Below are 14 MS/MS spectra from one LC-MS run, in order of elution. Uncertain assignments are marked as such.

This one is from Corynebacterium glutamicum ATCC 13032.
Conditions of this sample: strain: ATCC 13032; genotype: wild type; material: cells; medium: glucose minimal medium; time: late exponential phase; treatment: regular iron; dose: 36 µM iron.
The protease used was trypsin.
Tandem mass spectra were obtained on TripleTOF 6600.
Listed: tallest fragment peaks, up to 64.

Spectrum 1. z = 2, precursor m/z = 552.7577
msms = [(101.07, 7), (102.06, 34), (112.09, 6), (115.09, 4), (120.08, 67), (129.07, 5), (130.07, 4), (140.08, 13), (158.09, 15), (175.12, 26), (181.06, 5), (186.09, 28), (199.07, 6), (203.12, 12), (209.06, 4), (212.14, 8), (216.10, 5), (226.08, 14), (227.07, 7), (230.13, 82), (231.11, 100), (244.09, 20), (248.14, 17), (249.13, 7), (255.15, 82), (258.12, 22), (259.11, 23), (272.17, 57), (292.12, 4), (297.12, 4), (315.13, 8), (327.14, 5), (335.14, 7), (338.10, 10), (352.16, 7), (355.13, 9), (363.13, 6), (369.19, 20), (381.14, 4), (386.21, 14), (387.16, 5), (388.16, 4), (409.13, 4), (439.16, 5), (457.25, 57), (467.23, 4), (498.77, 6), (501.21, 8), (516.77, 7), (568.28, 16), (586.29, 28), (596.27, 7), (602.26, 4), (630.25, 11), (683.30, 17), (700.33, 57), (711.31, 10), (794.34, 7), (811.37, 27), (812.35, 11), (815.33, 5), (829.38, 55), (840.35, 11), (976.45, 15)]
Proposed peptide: QFENEANPR
Confidence: high, 99%
Competing matches: none
Identified fragments: y1 (175.12); y2 (272.17); y3 (386.21); y4 (457.25); y5 (586.29); y6 (700.33); y7 (829.38); y8 (976.45); y1-NH3 (158.09); y2-NH3 (255.15); y3-NH3 (369.19); y5-H2O (568.28); y7-H2O (811.37); y7-NH3 (812.35); b2-H2O (258.12); b2-NH3 (259.11); b3-H2O (387.16); b4-H2O (501.21); b5-H2O (630.25); b7-H2O (815.33); a1 (101.07); a2 (248.14); int EN-CO (216.10); int EN-H2O (226.08); int EN (244.09); int NEA-H2O (297.12); int NEA (315.13); immonium E (102.06); immonium R-NH3 (112.09); immonium F (120.08)

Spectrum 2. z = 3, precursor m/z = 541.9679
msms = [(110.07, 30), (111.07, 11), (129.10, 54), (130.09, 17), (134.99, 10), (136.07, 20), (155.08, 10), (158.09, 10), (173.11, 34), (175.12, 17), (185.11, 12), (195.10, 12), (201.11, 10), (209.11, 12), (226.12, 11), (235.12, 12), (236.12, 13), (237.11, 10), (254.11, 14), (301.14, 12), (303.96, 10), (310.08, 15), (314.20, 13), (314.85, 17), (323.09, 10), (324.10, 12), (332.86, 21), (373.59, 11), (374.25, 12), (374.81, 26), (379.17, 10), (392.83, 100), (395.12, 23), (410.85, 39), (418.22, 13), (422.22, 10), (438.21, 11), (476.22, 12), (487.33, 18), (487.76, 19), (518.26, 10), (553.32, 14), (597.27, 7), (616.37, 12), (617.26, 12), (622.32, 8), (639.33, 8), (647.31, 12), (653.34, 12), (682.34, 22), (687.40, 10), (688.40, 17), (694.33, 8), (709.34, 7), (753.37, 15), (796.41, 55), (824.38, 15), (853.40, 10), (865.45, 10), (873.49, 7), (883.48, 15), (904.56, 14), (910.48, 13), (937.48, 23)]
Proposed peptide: ANPRNEAALAELKAR
Confidence: fairly high, 90%
Competing matches: none
Identified fragments: y1 (175.12); y3 (374.25); y4 (487.33); y5 (616.37); b6 (682.34); b7 (753.37); b9 (937.48); b4-NH3 (422.22); a2 (158.09)

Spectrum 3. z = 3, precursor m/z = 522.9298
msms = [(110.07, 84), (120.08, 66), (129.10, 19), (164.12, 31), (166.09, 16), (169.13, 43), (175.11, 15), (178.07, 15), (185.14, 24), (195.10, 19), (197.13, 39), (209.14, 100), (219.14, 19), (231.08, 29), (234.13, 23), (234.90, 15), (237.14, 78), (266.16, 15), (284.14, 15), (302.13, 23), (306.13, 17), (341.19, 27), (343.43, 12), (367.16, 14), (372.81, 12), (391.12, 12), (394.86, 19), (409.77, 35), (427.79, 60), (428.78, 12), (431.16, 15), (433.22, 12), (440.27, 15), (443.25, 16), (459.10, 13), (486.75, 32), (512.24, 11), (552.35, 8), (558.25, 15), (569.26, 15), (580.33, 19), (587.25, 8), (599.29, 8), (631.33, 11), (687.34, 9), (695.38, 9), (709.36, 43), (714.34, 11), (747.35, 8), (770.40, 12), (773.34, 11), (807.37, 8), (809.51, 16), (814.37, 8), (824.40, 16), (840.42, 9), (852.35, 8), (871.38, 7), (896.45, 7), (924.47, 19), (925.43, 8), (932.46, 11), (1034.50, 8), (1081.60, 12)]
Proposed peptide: HVPVFVDDAM[+15.9949]VGHK
Confidence: low, 60%
Competing matches: another sequence or form (low, 40%)
Identified fragments: y4 (440.27); b2 (237.14); b5 (580.33); y1-H2O (129.10); y7-CH4SO (709.36); y8-NH3 (871.38); a2 (209.14); immonium H (110.07); immonium F (120.08)

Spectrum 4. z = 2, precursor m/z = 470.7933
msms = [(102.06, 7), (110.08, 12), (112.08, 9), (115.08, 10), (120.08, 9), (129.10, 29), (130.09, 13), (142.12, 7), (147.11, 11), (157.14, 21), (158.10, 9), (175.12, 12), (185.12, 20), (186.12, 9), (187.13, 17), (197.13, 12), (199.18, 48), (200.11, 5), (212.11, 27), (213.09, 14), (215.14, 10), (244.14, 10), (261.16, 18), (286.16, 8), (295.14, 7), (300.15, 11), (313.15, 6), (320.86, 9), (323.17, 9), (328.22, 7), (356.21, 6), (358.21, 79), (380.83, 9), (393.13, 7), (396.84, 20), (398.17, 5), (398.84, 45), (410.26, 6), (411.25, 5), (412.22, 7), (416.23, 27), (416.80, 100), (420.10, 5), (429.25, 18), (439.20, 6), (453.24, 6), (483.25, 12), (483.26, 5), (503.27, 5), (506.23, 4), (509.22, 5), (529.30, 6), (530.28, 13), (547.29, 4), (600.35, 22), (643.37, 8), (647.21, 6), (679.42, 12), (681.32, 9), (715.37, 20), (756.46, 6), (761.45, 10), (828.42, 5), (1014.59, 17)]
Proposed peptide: LAIITAPNK
Confidence: high, 99%
Competing matches: none
Identified fragments: y1 (147.11); y2 (261.16); y3 (358.21); y4 (429.25); y6 (643.37); y7 (756.46); y1-NH3 (130.09); y4-NH3 (412.22); a2 (157.14)

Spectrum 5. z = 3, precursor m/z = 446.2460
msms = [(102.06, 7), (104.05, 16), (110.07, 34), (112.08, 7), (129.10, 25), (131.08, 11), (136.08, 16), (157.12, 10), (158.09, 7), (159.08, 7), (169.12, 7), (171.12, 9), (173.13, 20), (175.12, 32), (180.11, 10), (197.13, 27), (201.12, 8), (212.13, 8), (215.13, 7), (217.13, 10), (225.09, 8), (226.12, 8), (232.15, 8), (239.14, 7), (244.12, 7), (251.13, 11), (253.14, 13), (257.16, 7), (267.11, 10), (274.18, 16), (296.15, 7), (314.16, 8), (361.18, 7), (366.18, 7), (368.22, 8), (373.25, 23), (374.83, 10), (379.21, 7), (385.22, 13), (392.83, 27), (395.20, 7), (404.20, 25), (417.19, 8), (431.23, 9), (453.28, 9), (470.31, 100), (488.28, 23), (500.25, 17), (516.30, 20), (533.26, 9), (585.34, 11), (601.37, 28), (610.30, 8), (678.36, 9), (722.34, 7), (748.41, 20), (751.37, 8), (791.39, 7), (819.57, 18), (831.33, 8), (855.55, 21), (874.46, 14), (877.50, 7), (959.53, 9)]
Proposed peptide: ISLM[+15.9949]KYDPVVR
Confidence: high, 99%
Competing matches: none
Identified fragments: y1 (175.12); y2 (274.18); y3 (373.25); y4 (470.31); y5 (585.34); y6 (748.41); y1-NH3 (158.09); y2-NH3 (257.16); y4-NH3 (453.28); y6-NH3²⁺ (366.18); a2 (173.13); immonium M (104.05); immonium Y (136.08)

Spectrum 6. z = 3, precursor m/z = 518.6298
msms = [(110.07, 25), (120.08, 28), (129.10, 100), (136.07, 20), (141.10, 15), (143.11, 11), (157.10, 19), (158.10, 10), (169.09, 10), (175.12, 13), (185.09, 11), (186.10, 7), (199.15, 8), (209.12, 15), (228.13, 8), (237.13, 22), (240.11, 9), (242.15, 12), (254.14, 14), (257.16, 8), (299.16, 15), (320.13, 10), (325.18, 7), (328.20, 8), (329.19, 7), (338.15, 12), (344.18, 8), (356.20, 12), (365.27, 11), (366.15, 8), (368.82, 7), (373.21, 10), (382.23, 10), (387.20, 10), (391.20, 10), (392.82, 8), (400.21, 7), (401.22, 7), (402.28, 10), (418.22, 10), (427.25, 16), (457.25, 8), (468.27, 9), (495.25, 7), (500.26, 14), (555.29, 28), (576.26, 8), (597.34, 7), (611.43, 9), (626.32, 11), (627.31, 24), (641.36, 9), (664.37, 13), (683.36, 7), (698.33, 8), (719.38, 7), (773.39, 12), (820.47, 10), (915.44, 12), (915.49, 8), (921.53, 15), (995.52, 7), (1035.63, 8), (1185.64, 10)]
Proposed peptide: VKGAVALAAFAHEAAK
Confidence: fairly high, 90%
Competing matches: none
Identified fragments: y4 (418.22); y5 (555.29); y6 (626.32); y7 (773.39); y7²⁺ (387.20); y1-H2O (129.10); y4-H2O (400.21); immonium H (110.07); immonium F (120.08)

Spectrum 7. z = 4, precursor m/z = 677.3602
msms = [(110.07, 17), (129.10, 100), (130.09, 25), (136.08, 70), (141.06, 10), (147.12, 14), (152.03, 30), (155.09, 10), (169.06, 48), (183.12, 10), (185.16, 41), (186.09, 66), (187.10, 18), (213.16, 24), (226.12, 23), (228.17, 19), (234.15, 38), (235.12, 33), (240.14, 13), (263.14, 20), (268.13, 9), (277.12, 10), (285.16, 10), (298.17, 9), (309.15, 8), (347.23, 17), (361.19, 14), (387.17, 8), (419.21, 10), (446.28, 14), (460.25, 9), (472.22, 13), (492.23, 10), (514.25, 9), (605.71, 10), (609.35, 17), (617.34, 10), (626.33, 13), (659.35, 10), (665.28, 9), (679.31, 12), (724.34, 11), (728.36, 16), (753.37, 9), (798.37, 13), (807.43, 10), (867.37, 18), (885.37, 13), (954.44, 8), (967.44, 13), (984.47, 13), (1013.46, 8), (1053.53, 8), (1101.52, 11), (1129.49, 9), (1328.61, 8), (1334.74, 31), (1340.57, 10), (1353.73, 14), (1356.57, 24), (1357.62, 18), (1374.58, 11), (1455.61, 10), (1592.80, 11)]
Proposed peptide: GQVIVKPGAYTPHTEFEGSVYVLSK
Confidence: fairly high, 90%
Competing matches: none
Identified fragments: y2 (234.15); y3 (347.23); y5 (609.35); y14 (1592.80); b2 (186.09); b3 (285.16); y1-H2O (129.10); y1-NH3 (130.09); y18-NH3²⁺ (984.47); b2-NH3 (169.06); b3-NH3 (268.13); int PGA (226.12); immonium H (110.07); immonium Y (136.08)

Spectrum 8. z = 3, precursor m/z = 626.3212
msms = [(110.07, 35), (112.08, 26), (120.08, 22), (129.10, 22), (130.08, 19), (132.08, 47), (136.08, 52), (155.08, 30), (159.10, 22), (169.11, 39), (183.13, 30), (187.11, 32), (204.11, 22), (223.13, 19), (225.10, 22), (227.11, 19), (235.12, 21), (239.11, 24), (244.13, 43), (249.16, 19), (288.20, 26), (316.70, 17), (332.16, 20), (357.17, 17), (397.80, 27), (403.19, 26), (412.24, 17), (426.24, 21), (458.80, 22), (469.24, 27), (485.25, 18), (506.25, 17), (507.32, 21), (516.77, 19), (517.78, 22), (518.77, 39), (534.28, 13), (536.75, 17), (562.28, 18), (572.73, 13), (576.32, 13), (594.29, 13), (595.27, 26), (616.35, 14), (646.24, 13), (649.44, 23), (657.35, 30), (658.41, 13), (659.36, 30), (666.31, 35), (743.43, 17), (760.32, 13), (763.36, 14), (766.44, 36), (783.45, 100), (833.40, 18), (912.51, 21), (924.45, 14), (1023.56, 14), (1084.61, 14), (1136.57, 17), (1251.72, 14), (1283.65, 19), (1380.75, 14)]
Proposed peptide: GWGPVPFSHEPNQGVLR
Confidence: fairly high, 90%
Competing matches: none
Identified fragments: y2 (288.20); y7 (783.45); y10 (1136.57); y11 (1283.65); y9-NH3²⁺ (516.77)

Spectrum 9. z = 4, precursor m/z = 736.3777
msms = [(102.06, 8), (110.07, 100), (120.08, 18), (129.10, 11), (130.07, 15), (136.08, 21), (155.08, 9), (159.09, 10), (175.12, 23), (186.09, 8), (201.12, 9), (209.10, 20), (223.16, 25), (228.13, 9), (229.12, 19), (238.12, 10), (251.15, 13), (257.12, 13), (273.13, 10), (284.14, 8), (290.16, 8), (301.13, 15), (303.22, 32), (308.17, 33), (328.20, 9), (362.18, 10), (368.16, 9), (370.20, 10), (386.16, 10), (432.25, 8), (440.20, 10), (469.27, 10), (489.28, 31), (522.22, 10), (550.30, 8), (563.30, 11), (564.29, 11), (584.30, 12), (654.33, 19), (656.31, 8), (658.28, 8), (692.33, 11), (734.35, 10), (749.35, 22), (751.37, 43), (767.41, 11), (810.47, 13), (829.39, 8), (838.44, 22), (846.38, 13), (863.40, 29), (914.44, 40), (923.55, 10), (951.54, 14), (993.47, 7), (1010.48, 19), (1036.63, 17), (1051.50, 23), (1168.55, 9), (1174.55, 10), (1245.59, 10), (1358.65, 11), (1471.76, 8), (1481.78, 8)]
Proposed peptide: VAHIEYDPNRTANIALLHYFDGEKR
Confidence: fairly high, 90%
Competing matches: none
Identified fragments: y1 (175.12); y2 (303.22); y4 (489.28); y6 (751.37); y7 (914.44); y8 (1051.50); b3 (308.17); b5 (550.30); y6-NH3 (734.35); b3-H2O (290.16); precursor²⁺ (1471.76); int PNRTAN (654.33); immonium H (110.07); immonium F (120.08); immonium Y (136.08)

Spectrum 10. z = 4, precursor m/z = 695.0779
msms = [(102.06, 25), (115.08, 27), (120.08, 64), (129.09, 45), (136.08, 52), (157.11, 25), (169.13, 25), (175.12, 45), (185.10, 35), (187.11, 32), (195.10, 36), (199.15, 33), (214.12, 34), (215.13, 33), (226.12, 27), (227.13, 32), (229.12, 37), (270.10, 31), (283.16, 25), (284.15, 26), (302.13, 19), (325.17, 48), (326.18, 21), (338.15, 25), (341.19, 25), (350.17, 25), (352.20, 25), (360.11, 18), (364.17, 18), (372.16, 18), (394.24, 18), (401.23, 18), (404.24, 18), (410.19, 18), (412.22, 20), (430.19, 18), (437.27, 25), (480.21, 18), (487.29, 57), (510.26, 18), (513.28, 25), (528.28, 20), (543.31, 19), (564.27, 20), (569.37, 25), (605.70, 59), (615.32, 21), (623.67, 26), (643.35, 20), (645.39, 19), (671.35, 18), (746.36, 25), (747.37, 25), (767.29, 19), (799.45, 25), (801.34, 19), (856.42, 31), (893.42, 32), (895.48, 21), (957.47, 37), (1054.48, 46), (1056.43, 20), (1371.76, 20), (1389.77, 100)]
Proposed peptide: DVEERLNELEAAANNSEFMSPQQR
Confidence: fairly high, 90%
Competing matches: none
Identified fragments: y1 (175.12); y4 (528.28); y5 (615.32); y6 (746.36); y7 (893.42); b7 (856.42); y1-H2O (157.11); a2 (187.11); immonium F (120.08)

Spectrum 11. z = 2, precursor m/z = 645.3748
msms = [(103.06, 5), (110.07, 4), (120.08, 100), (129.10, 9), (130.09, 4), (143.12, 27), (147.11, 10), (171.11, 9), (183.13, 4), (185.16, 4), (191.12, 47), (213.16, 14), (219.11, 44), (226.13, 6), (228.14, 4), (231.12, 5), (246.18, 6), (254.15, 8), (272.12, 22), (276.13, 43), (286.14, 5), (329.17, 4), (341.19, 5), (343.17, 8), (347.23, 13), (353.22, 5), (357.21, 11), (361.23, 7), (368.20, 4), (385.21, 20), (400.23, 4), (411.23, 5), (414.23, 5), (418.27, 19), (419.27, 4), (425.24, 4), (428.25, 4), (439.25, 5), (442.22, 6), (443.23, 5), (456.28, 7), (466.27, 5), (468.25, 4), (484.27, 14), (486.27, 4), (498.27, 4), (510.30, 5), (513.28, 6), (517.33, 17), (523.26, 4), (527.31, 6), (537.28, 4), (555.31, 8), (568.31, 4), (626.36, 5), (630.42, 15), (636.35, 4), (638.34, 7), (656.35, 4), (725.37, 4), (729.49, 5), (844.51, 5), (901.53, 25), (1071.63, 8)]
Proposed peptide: FAGIGDVIVATVK
Confidence: high, 99%
Competing matches: none
Identified fragments: y1 (147.11); y2 (246.18); y3 (347.23); y4 (418.27); y5 (517.33); y6 (630.42); y7 (729.49); y8 (844.51); y9 (901.53); y11 (1071.63); b2 (219.11); b3 (276.13); y1-H2O (129.10); y1-NH3 (130.09); a2 (191.12); int GI-CO (143.12); int GI (171.11); int VI-CO (185.16); int VI (213.16); int GDV (272.12); int IGD (286.14); int IGDV (385.21); immonium F (120.08)

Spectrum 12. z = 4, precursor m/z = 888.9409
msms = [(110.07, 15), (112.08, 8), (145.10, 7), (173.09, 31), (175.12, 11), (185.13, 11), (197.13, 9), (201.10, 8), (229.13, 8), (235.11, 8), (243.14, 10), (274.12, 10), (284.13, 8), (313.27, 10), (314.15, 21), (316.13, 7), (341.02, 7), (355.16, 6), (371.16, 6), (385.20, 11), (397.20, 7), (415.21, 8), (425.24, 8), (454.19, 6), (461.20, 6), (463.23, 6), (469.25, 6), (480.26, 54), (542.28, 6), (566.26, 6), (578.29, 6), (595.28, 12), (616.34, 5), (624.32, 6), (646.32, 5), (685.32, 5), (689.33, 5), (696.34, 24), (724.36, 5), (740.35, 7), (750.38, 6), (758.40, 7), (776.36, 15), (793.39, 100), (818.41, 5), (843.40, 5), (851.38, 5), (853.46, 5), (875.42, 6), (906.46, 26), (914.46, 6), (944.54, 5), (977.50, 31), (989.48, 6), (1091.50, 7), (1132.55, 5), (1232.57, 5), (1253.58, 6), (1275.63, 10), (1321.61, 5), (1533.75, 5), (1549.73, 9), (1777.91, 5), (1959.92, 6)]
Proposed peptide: TAIEAMAATQGHTQSLHTNALDEALALPTDFSAR
Confidence: low, 60%
Competing matches: another sequence or form (low, 40%)
Identified fragments: y4 (480.26); y5 (595.28); y6 (696.34); y7 (793.39); y7²⁺ (397.20); y8 (906.46); y9 (977.50); b2 (173.09); y2-NH3 (229.13); y4-NH3 (463.23); y7-NH3 (776.36); a2 (145.10); int AI (185.13); int FS (235.11); int IE (243.14); int AMA (274.12); int PTDF (461.20); immonium H (110.07)

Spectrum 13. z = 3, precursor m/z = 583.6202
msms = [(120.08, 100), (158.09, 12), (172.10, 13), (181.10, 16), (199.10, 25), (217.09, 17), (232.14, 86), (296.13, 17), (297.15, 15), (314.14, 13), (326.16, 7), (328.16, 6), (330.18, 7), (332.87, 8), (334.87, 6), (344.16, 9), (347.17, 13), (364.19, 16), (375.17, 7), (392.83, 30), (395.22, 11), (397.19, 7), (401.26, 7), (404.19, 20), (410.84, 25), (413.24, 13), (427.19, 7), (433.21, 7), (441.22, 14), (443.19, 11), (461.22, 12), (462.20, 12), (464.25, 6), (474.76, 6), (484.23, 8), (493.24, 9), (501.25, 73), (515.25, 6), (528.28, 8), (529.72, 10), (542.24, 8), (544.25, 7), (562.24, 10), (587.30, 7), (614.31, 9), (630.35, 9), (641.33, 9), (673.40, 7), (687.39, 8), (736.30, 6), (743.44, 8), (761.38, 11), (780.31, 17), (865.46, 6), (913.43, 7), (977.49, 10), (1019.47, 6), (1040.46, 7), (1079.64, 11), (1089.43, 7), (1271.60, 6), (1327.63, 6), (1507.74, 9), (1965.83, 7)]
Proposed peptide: TDFPTLPSEFIPGDGR
Confidence: high, 99%
Competing matches: none
Identified fragments: y2 (232.14); y3 (347.17); y4 (404.19); y5 (501.25); y7 (761.38); y9 (977.49); b2 (217.09); b5 (562.24); y1-NH3 (158.09); b4-H2O (443.19); b5-H2O (544.25); immonium F (120.08)

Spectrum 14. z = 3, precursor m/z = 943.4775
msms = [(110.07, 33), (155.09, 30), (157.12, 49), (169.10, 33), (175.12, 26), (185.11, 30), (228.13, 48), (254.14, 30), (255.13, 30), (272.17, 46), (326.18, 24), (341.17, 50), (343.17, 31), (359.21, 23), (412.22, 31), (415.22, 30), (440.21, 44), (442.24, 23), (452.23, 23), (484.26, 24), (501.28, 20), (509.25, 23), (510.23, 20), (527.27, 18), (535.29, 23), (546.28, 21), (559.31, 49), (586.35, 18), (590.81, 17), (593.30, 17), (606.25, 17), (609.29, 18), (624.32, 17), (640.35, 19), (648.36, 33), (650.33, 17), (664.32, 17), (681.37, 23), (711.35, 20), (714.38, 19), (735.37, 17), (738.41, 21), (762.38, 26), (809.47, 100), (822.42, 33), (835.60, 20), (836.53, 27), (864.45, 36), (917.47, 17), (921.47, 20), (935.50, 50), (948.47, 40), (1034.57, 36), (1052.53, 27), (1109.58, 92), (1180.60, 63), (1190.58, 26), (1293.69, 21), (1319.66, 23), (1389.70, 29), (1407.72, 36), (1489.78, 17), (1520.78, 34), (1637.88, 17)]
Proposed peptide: GNISPDGAVIKSAGIEEELWNFTGPAR
Confidence: fairly high, 90%
Competing matches: none
Identified fragments: y1 (175.12); y5 (501.28); y6 (648.36); y7 (762.38); y8 (948.47); y10 (1190.58); y11 (1319.66); y22²⁺ (1180.60); y3-NH3 (326.18); y5-NH3 (484.26); b11-H2O (1034.57)